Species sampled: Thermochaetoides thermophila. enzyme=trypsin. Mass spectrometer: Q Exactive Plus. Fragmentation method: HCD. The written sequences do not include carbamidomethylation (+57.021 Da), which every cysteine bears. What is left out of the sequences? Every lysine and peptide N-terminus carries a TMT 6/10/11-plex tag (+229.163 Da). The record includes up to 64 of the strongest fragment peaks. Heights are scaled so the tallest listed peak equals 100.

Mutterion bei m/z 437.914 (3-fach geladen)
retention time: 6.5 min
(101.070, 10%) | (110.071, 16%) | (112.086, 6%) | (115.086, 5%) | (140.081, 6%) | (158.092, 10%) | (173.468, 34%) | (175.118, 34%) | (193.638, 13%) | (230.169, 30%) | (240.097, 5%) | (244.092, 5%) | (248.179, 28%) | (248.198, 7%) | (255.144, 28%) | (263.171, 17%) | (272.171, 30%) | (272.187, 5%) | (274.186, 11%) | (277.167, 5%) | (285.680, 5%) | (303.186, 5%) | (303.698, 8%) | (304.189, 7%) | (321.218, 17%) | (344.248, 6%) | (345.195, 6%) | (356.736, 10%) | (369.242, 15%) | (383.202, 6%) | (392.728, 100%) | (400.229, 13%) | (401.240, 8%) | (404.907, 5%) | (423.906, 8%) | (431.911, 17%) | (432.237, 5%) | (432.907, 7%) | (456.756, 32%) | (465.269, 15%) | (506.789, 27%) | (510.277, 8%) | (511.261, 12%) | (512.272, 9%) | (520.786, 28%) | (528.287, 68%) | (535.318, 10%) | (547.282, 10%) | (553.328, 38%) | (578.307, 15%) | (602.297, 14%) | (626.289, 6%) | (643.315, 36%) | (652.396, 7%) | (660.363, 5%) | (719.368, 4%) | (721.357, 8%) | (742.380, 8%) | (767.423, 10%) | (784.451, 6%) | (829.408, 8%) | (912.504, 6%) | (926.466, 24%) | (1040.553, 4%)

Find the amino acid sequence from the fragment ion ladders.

The precursor, m/z 437.914 with charge state 3+, has neutral mass 1310.720 Da.

In the y series, reading runs from the C-terminus and begins at water plus a proton (19.018):
y1 175.118: +156.100 = R
y2 272.171: +97.053 = P
y3 400.229: +128.058 = Q
y4 528.287: +128.058 = Q
y5 643.315: +115.028 = D
y6 742.380: +99.065 = V
y7 829.408: +87.028 = S
y8 926.466: +97.058 = P
Spacing between the final y ion and MH+: 385.26 = R with the terminal +229.16

Starting from a proton (1.007), the b series reads from the N-terminus:
b ion 784.451: +783.444 = a gap, left open
b ion 912.504: +128.053 = Q
Last b ion to MH+ minus water: 381.21 = a gap, left open

The match is RPSVDQQPR (calculated mass 1310.726 Da).

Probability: 99%
Peak assignments:
101.070 Imm-Q
112.086 Imm-R-NH3
158.092 y1-NH3
175.118 y1
193.638 b1++
230.169 tag ion
244.092 int(DQ)
255.144 y2-NH3
272.171 y2
277.167 b3-NH3++
285.680 b3++
383.202 y3-NH3
392.728 b5++
400.229 y3
431.911 precursor-H2O+++
432.237 precursor-NH3+++
456.756 b6++
510.277 y4-H2O
511.261 y4-NH3
512.272 b7-NH3++
520.786 b7++
528.287 y4
553.328 b3-NH3
626.289 y5-NH3
643.315 y5
652.396 b4-NH3
742.380 y6
767.423 b5-NH3
784.451 b5
829.408 y7
912.504 b6
926.466 y8